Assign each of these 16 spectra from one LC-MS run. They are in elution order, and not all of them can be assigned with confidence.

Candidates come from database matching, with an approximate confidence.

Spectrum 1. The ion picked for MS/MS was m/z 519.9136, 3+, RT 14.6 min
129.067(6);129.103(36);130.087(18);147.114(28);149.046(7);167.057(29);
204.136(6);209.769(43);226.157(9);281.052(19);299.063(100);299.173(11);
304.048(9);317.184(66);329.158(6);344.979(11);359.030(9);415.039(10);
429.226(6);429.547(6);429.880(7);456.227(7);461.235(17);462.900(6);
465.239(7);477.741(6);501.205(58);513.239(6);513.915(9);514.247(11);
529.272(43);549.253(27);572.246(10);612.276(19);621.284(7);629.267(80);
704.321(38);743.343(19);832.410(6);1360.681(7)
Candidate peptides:
1) GDRGDAGPKGADGSP(ox)GK | 90%
Matched peaks: AG internal = 129.067; y1-H2O = 129.103; y1-NH3 = 130.087; y1 = 147.114; y2 = 204.136; PK internal = 226.157; y3-H2O = 299.173; y3 = 317.184; b3 = 329.158; b10²⁺ = 456.227; y5 = 461.235; y10²⁺ = 465.239; b5 = 501.205; p-H2O³⁺ = 513.915; p-NH3³⁺ = 514.247; y12²⁺ = 529.272; b12²⁺ = 549.253; b6 = 572.246; b14-H2O²⁺ = 612.276; b14²⁺ = 621.284; b7 = 629.267; y8 = 704.321; y9 = 832.410

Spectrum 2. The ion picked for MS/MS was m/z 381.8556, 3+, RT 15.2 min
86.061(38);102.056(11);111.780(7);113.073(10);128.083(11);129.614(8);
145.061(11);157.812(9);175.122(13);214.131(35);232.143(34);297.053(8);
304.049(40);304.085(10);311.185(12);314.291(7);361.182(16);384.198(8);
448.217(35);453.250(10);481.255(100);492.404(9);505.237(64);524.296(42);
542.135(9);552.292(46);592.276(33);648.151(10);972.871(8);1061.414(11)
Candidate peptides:
1) RGPP(ox)GASGSEGR | 70%
Matched peaks: immonium E = 102.056; SG internal = 145.061; y1 = 175.122; b2 = 214.131; y2 = 232.143; b3 = 311.185; y3 = 361.182; y4 = 448.217; b5 = 481.255; y5 = 505.237; a6 = 524.296; b6 = 552.292; y6 = 592.276

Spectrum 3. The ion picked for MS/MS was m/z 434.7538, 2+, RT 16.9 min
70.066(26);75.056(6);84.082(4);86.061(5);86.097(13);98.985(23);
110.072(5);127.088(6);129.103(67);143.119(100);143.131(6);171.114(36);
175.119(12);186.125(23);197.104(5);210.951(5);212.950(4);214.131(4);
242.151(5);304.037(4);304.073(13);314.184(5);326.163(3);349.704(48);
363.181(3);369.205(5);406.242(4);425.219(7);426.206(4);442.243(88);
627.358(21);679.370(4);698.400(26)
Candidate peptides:
1) GIAGKP(ox)GPR | 70%
Matched peaks: immonium P = 70.066; immonium K-NH3 = 84.082; immonium L/I = 86.097; a2 = 143.119; b2 = 171.114; y1 = 175.119; GK internal = 186.125; b3 = 242.151; y6²⁺ = 314.184; y7²⁺ = 349.704; y8²⁺ = 406.242; y4-NH3 = 425.219; y4 = 442.243; y6 = 627.358; y7 = 698.400

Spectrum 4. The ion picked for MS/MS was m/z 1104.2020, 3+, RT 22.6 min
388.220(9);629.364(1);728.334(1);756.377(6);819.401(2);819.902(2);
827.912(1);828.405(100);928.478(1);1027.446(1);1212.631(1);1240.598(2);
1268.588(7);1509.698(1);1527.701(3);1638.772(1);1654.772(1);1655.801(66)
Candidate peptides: no confident match

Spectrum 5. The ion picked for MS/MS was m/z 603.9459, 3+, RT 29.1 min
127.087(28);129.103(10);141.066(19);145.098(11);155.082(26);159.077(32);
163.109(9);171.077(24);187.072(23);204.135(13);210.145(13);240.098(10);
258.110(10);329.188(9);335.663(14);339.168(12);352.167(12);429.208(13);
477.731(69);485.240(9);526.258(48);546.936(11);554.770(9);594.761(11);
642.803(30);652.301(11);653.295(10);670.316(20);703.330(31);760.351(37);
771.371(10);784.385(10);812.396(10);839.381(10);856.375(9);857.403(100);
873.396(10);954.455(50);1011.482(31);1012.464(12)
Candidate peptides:
1) GEP(ox)GSVGAQGPPGPSGEEGK | 35%
Matched peaks: GP-CO internal = 127.087; y1-H2O = 129.103; GP internal = 155.082; a2 = 159.077; P(ox)G internal = 171.077; b2 = 187.072; y2 = 204.135; P(ox)GS-H2O internal = 240.098; P(ox)GS internal = 258.110; PGPS internal = 339.168; y7²⁺ = 352.167; y9²⁺ = 429.208; y10²⁺ = 477.731; P(ox)GSVGA internal = 485.240; b8-H2O = 653.295; y7 = 703.330; y8 = 760.351; y18²⁺ = 812.396; b10 = 856.375; y9 = 857.403; y10 = 954.455; y11 = 1011.482

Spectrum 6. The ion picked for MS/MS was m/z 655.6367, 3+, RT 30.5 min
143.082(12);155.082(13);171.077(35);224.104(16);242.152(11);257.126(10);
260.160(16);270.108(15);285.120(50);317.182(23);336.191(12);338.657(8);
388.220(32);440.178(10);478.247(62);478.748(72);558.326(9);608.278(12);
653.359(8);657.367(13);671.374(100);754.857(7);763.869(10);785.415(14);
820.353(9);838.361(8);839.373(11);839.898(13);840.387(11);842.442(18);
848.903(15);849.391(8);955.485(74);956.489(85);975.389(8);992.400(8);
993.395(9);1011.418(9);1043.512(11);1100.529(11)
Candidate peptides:
1) DGPP(ox)GPAGNSGSP(ox)GNP(ox)GIAGP(ox)K | 75%
Matched peaks: P(ox)G-CO internal = 143.082; GP internal = 155.082; P(ox)G internal = 171.077; y2-H2O = 242.152; y2 = 260.160; b3 = 270.108; P(ox)GN internal = 285.120; y3 = 317.182; y7²⁺ = 336.191; y4 = 388.220; b5 = 440.178; y10²⁺ = 478.247; y10²⁺ M+1 = 478.748; y6 = 558.326; y7 = 671.374; y17-NH3²⁺ = 754.857; y8 = 785.415; y9 = 842.442; y10 = 955.485; y10 M+1 = 956.489; b12-H2O = 992.400; b12-NH3 = 993.395

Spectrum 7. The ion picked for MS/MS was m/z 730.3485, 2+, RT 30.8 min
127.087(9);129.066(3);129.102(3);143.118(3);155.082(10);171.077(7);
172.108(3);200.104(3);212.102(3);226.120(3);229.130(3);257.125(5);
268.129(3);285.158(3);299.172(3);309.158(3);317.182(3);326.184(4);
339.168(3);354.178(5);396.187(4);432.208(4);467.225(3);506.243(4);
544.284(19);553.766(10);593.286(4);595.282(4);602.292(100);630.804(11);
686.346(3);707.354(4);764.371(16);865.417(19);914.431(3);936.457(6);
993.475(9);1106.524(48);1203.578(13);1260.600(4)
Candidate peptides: no peptide assigned

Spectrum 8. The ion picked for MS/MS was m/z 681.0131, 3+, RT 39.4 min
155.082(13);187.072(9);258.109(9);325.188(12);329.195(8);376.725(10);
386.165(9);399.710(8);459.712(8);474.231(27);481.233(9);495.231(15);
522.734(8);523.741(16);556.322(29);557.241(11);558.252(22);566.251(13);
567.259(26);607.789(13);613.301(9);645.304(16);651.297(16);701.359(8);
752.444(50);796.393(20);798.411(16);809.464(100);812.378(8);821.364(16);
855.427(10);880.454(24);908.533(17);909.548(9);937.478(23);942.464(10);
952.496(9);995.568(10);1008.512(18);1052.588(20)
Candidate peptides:
1) HGNRGEP(ox)GPAGSVGPVGAVGPR | 70%
Matched peaks: GP internal = 155.082; GE internal = 187.072; PVGA internal = 325.188; y3 = 329.195; y8²⁺ = 376.725; b9²⁺ = 459.712; b10²⁺ = 495.231; b11²⁺ = 523.741; y6 = 556.322; b12-H2O²⁺ = 558.252; b12²⁺ = 567.259; b13-H2O²⁺ = 607.789; b14²⁺ = 645.304; b6 = 651.297; y8 = 752.444; y9 = 809.464; b8 = 821.364; y10 = 908.533; y21²⁺ = 952.496; y11 = 995.568; y12 = 1052.588

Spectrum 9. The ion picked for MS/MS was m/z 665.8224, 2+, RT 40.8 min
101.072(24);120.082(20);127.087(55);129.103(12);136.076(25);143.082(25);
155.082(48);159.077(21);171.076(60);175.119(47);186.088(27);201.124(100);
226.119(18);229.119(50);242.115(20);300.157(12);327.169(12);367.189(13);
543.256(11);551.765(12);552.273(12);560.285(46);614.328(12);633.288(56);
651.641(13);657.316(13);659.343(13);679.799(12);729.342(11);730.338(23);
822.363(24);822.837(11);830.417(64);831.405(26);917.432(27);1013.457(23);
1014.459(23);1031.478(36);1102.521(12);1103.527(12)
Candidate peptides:
1) DIANSP(ox)HELYR | 40%
2) DIANSPH(ox)ELYR | 25%
The site of the modification is ambiguous.
Matched peaks for the first candidate: immonium Y = 136.076; y1 = 175.119; a2 = 201.124; b2 = 229.119; b3 = 300.157; y9-NH3²⁺ = 543.256; y9²⁺ = 551.765; p-NH3²⁺ = 657.316; y6 = 830.417; y7 = 917.432; y8-NH3 = 1014.459; y8 = 1031.478; y9 = 1102.521; y9 M+1 = 1103.527

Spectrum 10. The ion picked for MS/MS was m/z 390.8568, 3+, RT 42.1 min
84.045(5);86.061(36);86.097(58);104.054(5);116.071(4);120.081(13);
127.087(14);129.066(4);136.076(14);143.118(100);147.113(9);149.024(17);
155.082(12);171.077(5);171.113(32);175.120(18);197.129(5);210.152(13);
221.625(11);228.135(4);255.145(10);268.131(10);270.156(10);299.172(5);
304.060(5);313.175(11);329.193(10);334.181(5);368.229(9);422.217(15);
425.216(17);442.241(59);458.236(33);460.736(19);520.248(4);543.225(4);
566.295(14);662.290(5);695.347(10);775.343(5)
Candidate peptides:
1) GLAGP(ox)P(ox)GM(ox)P(ox)GPR | 70%
Matched peaks: immonium L/I = 86.097; immonium M = 104.054; GP-CO internal = 127.087; AG internal = 129.066; a2 = 143.118; GP internal = 155.082; GP(ox) internal = 171.077; b2 = 171.113; y1 = 175.120; y4²⁺ = 221.625; y2-NH3 = 255.145; P(ox)GP internal = 268.131; b4 = 299.172; y3 = 329.193; y4-NH3 = 425.216; y4 = 442.241; y7-CH4SO = 695.347

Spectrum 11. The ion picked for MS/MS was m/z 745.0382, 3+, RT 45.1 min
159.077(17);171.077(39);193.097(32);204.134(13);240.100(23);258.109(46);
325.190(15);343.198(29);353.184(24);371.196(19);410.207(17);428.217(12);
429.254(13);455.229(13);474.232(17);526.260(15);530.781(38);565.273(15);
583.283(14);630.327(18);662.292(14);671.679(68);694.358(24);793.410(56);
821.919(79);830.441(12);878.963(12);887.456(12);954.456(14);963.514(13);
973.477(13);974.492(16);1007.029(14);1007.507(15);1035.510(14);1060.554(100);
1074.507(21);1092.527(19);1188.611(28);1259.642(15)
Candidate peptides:
1) GYP(ox)GSIGPTGAAGAPGPHGSVGPAGK | 35%
Matched peaks: TG internal = 159.077; P(ox)G internal = 171.077; a2 = 193.097; y2 = 204.134; P(ox)GS-H2O internal = 240.100; P(ox)GS internal = 258.109; VGPA internal = 325.190; P(ox)GSI internal = 371.196; P(ox)GSIG internal = 428.217; PTGAAG internal = 455.229; y12²⁺ = 530.781; y15²⁺ = 630.327; y24³⁺ = 671.679; y17²⁺ = 694.358; y19²⁺ = 793.410; y20²⁺ = 821.919; y11 = 963.514; y12 = 1060.554; y14 = 1188.611; y15 = 1259.642

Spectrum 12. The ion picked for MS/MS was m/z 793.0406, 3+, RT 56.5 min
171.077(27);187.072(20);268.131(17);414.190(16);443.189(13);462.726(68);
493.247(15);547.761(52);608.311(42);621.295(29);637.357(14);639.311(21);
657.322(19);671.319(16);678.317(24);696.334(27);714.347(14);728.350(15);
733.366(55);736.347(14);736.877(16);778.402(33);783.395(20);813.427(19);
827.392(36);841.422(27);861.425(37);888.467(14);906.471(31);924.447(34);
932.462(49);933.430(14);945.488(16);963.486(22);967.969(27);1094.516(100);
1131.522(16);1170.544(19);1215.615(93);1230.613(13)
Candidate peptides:
1) GEQGAPGPSGFQGLP(ox)GPP(ox)GPP(ox)GEGGK | 35%
Matched peaks: b2 = 187.072; P(ox)GP internal = 268.131; b5 = 443.189; y10²⁺ = 462.726; y12²⁺ = 547.761; y7-H2O = 639.311; y7 = 657.322; y8-H2O = 696.334; y8 = 714.347; y9 = 827.392; y10 = 924.447; y21²⁺ = 967.969; y12 = 1094.516

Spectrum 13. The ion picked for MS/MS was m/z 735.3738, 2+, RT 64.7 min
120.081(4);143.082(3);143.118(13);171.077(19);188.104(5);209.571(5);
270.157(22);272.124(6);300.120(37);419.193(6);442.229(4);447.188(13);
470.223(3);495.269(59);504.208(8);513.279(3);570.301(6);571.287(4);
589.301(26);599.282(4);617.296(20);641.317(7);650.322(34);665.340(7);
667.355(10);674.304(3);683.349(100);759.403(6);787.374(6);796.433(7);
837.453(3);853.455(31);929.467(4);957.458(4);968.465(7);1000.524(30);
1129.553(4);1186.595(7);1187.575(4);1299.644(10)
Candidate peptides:
1) GLP(ox)GEFGLP(ox)GPAGP(ox)R | 40%
2) GLP(ox)GEFGLP(ox)GP(ox)AGPR | 35%
The site of the modification is ambiguous.
Matched peaks for the first candidate: immonium F = 120.081; P(ox)G-CO internal = 143.082; a2 = 143.118; P(ox)G internal = 171.077; y2-H2O = 270.157; P(ox)GE internal = 300.120; a5 = 442.229; P(ox)GEF internal = 447.188; b5 = 470.223; P(ox)GEFG internal = 504.208; y5 = 513.279; y6 = 570.301; a6 = 589.301; b6-H2O = 599.282; b6 = 617.296; y13-H2O²⁺ = 641.317; y13²⁺ = 650.322; y7 = 683.349; y8 = 796.433; y9 = 853.455; y10 = 1000.524; y12 = 1186.595; y13 = 1299.644

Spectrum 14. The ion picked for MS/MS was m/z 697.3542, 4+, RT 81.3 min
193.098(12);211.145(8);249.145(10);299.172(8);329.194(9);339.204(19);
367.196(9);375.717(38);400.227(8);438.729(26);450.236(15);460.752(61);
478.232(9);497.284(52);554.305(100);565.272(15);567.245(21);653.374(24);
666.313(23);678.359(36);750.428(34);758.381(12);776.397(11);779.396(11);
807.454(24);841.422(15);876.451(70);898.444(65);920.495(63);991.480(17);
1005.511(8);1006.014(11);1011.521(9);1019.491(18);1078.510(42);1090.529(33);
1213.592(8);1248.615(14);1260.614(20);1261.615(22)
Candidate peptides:
1) DYIFRIHAENLYGISDPLVSDSMK selected as M+3 | 80%
2) DYIFRIHAEN(deam)LYGISDPLVSDSMK selected as M+2 | 5%
Either deamidation, or the instrument picked a heavier isotope.
Matched peaks for the first candidate: y8²⁺ = 438.729; y5 = 567.245; y6 = 666.313; y7 = 779.396; y8 = 876.451; y9 = 991.480; y10 = 1078.510; y12 = 1248.615

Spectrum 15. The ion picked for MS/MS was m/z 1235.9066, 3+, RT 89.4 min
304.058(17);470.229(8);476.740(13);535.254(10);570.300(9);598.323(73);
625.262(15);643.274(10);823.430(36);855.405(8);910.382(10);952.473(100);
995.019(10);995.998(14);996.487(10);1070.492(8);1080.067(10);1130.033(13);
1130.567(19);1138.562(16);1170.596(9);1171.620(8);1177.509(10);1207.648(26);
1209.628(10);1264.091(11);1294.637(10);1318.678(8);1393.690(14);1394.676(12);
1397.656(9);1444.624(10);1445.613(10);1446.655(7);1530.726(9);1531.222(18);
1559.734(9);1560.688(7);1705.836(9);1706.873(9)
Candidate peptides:
1) TGDSGPAGTP(ox)GPP(ox)GP(ox)P(ox)GPPGPPSGGYDFSFLPQPPQEK | 10%
2) TGDSGPAGTP(ox)GPPGP(ox)P(ox)GPP(ox)GPPSGGYDFSFLPQPPQEK | 10%
3) TGDSGPAGTP(ox)GP(ox)P(ox)GPP(ox)GPPGPPSGGYDFSFLPQPPQEK | 10%
4) TGDSGPAGTP(ox)GP(ox)PGPP(ox)GPP(ox)GPPSGGYDFSFLPQPPQEK | 10%
The site of the modification is ambiguous.
Matched peaks for the first candidate: P(ox)P(ox)GPPG internal = 535.254; y5 = 598.323; b8-H2O = 625.262; b8 = 643.274; y7 = 823.430; y15²⁺ = 855.405; y18²⁺ = 995.998; y10 = 1170.596

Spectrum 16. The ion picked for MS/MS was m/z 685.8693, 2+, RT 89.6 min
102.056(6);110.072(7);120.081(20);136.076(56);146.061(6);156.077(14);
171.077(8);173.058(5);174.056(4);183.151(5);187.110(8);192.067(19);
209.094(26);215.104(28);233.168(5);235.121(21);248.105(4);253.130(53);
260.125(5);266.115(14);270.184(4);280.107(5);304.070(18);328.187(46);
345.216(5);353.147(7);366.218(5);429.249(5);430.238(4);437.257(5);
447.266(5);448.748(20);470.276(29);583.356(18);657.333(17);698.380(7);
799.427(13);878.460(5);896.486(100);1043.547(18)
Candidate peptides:
1) VDLFPTDIGLH(ox)K | 40%
Matched peaks: immonium H = 110.072; immonium F = 120.081; a2 = 187.110; b2 = 215.104; b3 = 328.187; y8²⁺ = 448.748; y4 = 470.276; y5 = 583.356; y6 = 698.380; y7 = 799.427; y8-H2O = 878.460; y8 = 896.486; y9 = 1043.547

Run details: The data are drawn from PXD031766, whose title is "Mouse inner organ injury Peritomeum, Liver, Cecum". Species: Mus musculus. For digestion, trypsin was used. Instrument: Q Exactive HF, HCD.